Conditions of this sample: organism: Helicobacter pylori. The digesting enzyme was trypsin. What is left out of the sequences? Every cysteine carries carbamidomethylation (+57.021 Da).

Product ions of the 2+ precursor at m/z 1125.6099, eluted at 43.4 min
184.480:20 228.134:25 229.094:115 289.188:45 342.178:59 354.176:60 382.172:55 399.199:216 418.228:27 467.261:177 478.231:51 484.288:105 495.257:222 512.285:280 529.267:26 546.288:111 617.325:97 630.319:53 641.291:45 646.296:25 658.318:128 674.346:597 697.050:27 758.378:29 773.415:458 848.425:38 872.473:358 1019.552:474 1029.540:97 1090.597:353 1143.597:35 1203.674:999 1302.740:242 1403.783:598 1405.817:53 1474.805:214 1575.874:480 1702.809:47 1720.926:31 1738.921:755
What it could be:
#1 GLNNIYTATVLAFVVGAQEAAK [99%]
Mods: none | Chemical formula: C102H164N26O31 | Calculated mass: 2249.2056 Da | Mass error: -0.1 ppm | Share of listed intensity explained: 90% | Bond coverage: 15 of 21 | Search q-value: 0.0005 | Precursor neutral mass: 2249.205 Da | Residues the ladder does not order: G1-N4, T7-A8, A20-K22
Fragment ions: {"int LN": 228.134, "int NN": 229.094, "y3": 289.188, "int LNN": 342.178, "b4-17": 382.172, "b4": 399.199, "y4": 418.228, "a5": 484.288, "b5-17": 495.257, "b5": 512.285, "y5-17": 529.267, "y5": 546.288, "y6": 617.325, "b6-17": 658.318, "y7": 674.346, "b7-18": 758.378, "y8": 773.415, "y9": 872.473, "y10": 1019.552, "b10-18": 1029.540, "y11": 1090.597, "b11-17": 1143.597, "y12": 1203.674, "y13": 1302.740, "y14": 1403.783, "y16": 1575.874, "y17-18": 1720.926, "y17": 1738.921}